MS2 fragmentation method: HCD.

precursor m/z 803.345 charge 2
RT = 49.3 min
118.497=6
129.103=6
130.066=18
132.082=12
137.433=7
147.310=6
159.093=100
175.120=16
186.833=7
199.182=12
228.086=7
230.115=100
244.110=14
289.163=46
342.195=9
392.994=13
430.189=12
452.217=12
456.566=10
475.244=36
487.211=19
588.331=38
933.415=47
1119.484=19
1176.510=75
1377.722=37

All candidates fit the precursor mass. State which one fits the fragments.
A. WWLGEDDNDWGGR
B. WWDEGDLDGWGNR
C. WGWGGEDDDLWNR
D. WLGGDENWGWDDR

Best fit: C

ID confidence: 99%
Ions assigned:
* 159.093 = Imm-W
* 175.120 = y1
* 244.110 = b2
* 289.163 = y2
* 430.189 = b3
* 475.244 = y3
* 487.211 = b4
* 588.331 = y4
* 933.415 = y7
* 1119.484 = y9
* 1176.510 = y10